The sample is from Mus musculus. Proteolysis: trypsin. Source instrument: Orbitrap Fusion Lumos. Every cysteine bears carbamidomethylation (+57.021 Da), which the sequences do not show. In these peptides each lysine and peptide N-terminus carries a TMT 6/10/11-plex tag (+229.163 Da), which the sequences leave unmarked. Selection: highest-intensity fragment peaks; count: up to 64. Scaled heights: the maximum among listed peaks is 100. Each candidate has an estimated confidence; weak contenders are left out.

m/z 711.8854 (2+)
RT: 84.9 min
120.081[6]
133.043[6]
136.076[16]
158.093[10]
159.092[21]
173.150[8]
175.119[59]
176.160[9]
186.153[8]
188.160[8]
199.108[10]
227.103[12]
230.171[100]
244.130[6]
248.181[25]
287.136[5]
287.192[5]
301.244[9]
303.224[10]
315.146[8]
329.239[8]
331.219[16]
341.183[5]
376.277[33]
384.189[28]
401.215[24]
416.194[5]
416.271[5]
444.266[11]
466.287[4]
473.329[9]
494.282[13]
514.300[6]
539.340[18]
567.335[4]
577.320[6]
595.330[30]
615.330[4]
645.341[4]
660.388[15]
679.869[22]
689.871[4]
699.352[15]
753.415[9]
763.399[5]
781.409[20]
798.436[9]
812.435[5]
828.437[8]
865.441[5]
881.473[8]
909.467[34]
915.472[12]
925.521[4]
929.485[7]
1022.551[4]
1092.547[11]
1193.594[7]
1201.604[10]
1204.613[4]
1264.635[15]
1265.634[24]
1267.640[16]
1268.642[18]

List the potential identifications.
TYTWQIPER [confident]

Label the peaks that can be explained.
  136.076 immonium Y
  158.093 y1-NH3
  159.092 immonium W
  175.119 y1
  230.171 whole tag
  287.136 y2-NH3
  303.224 a1
  331.219 b1
  384.189 y3-NH3
  401.215 y3
  416.194 internal TWQ
  466.287 a2
  494.282 b2
  514.300 y4
  567.335 a3
  577.320 b3-H2O
  595.330 b3
  753.415 a4
  763.399 b4-H2O
  781.409 b4
  828.437 y6
  881.473 a5
  909.467 b5
  929.485 y7
  1022.551 b6
  1092.547 y8

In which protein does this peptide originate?
Ceruloplasmin (Cp, Q61147), residues 851 to 859.

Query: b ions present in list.
b1, b2, b3, b4, b5 and b6.

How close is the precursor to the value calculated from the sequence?
That is an error of +4.0 ppm, since the calculated m/z is 711.8826.